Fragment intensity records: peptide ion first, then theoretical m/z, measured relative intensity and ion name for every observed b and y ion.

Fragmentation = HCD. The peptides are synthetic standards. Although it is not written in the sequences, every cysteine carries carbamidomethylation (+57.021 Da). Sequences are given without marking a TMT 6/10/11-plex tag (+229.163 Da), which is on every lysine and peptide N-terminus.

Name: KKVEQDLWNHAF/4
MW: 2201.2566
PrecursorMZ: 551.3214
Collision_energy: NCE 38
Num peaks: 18
166.086 110 y1+
237.123 50 y2+
315.567 10 b2+++
348.590 20 b3+++
374.182 30 y3+
391.604 60 b4+++
434.290 30 b5+++
472.632 999 b6+++
510.327 380 b7+++
522.381 10 b3++
572.354 160 b8+++
586.902 30 b4++
610.368 330 b9+++
650.931 20 b5++
708.445 470 b6++
764.987 280 b7++
858.027 40 b8++
915.048 30 b9++

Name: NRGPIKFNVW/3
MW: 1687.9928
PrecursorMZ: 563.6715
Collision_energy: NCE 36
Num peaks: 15
205.097 357 y1+
250.661 214 b2++
279.172 71 b3++
304.166 143 y2+
344.213 82 b1+
500.314 71 b2+
557.336 71 b3+
562.869 112 b6++
636.403 163 b7++
673.401 235 y9++
693.424 999 b8++
742.959 112 b9++
922.535 133 y5+
1132.672 61 y7+
1189.693 102 y8+

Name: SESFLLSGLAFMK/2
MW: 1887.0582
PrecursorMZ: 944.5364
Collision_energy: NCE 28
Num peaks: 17
317.202 200 b1+
376.276 999 y1+
446.245 333 b2+
507.316 333 y2+
533.277 266 b3+
654.385 533 y3+
680.345 400 b4+
725.422 400 y4+
793.429 466 b5+
895.527 466 y6+
906.513 733 b6+
982.559 733 y7+
993.545 266 b7+
1050.567 200 b8+
1095.643 266 y8+
1208.727 266 y9+
1234.688 266 b10+